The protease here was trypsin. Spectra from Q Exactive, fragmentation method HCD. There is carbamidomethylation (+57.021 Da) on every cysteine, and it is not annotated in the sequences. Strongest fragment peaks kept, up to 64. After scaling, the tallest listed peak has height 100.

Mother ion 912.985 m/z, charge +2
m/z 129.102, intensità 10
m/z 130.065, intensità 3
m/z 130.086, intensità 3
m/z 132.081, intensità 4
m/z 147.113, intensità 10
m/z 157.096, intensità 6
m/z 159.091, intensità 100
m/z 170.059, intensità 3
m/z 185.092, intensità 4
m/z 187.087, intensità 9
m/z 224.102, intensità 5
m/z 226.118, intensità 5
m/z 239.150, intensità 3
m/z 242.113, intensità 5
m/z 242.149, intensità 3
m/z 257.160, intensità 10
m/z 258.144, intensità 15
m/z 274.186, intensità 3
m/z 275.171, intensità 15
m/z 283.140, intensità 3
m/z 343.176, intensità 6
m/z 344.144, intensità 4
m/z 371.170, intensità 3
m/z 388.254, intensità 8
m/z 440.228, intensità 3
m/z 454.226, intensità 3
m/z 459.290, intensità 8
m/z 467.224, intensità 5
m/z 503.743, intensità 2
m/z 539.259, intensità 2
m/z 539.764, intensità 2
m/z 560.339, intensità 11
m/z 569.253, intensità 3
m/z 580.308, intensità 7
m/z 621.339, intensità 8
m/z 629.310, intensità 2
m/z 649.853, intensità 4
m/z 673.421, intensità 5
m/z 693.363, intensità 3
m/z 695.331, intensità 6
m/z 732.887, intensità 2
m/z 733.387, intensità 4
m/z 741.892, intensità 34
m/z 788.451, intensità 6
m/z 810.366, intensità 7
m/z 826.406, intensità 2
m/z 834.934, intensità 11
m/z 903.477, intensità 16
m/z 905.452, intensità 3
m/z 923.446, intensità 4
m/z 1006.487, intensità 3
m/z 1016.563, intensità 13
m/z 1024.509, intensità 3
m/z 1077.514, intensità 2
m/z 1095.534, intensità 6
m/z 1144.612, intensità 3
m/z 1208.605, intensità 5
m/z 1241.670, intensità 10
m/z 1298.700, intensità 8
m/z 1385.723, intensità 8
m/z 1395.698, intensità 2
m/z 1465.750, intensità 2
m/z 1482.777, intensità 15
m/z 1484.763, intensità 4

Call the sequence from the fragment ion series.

With a charge of 2+, the precursor at m/z 912.985 amounts to 1823.955 Da as a neutral molecule.

y ions: C-terminus first, starting mass water plus a proton (19.018):
y1 147.113: +128.095 = K
y2 275.171: +128.058 = Q
y3 388.254: +113.083 = L/I
y4 459.290: +71.036 = A
y5 560.339: +101.049 = T
y6 673.421: +113.082 = L/I
y7 788.451: +115.030 = D
y8 903.477: +115.026 = D
y9 1016.563: +113.086 = L/I
y10 1144.612: +128.049 = Q
y11 1241.670: +97.058 = P
y12 1298.700: +57.030 = G
y13 1385.723: +87.023 = S
y14 1482.777: +97.054 = P
How far from the last y ion to MH+? 342.19 = a mass that would fit R + W

Start at 1.007 (a proton) and follow the b series from the N-terminus:
b 157.096: +156.089 = a mass that would fit R, or G + V
b 343.176: +186.080 = W
b 440.228: +97.052 = P

So far the sequence reads {156.089}WPSGPQLDDLTALQK, with masses in place of the unread parts. Any L could be I.

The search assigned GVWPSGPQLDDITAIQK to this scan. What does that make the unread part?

156.089 = GV (calculated 156.090)
Its calculated mass is 1823.942 Da, and the precursor gives 1823.955.

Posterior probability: 90%
Fragment assignments: 147.113 [y1] | 275.171 [y2] | 388.254 [y3] | 459.290 [y4] | 560.339 [y5] | 673.421 [y6] | 788.451 [y7] | 903.477 [y8] | 1016.563 [y9] | 1144.612 [y10] | 1241.670 [y11] | 621.339 [y11++] | 1298.700 [y12] | 649.853 [y12++] | 1385.723 [y13] | 693.363 [y13++] | 1482.777 [y14] | 741.892 [y14++] | 834.934 [y15++] | 157.096 [b2] | 343.176 [b3] | 440.228 [b4] | 130.086 [y1-NH3] | 257.160 [y2-H2O] | 258.144 [y2-NH3] | 1465.750 [y14-NH3] | 732.887 [y14-H2O++] | 905.452 [b9-NH3] | 129.102 [a2] | 185.092 [int(PS)] | 224.102 [int(PSG-H2O)] | 226.118 [int(PQ)] | 242.113 [int(PSG)] | 242.149 [int(QL)] | 283.140 [int(GPQ)] | 344.144 [int(LDD)] | 371.170 [int(WPS)] | 454.226 [int(PQLD)] | 467.224 [int(PSGPQ)] | 569.253 [int(PQLDD)] | 580.308 [int(PSGPQL)] | 159.091 [Imm-W]